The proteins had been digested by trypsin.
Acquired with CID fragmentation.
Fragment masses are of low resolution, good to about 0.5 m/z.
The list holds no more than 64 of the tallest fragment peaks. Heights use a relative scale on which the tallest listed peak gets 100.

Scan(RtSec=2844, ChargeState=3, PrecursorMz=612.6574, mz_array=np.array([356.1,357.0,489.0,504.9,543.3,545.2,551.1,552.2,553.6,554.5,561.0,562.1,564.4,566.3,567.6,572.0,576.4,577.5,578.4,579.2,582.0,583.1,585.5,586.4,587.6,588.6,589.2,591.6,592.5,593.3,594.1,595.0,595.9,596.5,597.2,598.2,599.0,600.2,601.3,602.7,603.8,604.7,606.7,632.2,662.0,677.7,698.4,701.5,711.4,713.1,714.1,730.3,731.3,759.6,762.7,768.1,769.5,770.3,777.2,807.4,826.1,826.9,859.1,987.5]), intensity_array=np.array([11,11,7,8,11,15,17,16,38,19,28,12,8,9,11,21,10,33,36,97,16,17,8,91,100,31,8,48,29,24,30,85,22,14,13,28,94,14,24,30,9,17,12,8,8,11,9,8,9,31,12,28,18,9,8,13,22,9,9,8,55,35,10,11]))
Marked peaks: {"y4": 576.4, "y6 +PG": 730.3, "y8 +KE": 987.5, "y10++ +VS": 587.6, "y12++ +HN": 713.1, "y13++ +I": 769.5, "y14++ +L": 826.1, "b10++": 553.6, "b11++ +P": 602.7, "precursor-H2O+++": 606.7}
Ranked matches:
1. [Carbamidomethyl]-GALIHNVSKEPGGWWK [45%]
Observed mass: 1834.950 Da